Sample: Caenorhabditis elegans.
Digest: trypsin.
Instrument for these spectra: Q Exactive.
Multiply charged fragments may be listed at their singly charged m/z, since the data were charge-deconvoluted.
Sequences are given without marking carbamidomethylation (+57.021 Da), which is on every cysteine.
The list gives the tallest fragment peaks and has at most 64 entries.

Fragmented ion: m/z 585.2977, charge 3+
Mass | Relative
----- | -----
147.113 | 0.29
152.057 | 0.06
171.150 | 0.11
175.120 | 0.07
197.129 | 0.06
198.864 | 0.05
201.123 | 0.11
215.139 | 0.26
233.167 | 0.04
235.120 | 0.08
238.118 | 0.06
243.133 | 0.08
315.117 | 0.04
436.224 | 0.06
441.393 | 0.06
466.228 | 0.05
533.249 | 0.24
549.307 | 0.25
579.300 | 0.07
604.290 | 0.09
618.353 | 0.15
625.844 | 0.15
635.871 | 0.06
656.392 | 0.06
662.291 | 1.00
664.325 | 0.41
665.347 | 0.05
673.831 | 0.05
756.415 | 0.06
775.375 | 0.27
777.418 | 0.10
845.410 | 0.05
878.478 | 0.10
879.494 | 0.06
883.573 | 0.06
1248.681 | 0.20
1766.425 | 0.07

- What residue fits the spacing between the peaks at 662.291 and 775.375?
  The residue mass of leucine or isoleucine (L/I) is 113.084, which matches the gap of 113.084.

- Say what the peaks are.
  147.11 [y1 +K], 436.22 [y4 +GTM], 549.31 [y5 +L], 777.42 [y7 +LD], 533.25 [b4], 662.29 [b5 +E], 775.38 [b6 +I], 579.30 [precursor-H2O+++], 197.13 [internal IT-H2O], 215.14 [internal IT], 243.13 [internal EI]

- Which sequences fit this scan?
  NRFDEITTLDLGTMK
Chance of being right: 99%

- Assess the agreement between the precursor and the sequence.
  Theoretical m/z = 585.2978, thus error = -0.2 ppm.

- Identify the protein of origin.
  F-box domain-containing protein (CELE_Y32B12B.2, Q9XX35), residues 163 to 177.

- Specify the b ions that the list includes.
  b4, b5 and b6.

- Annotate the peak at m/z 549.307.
  That's y5 at m/z 549.307, in other words the last 5 residues (LGTMK), charge 1+.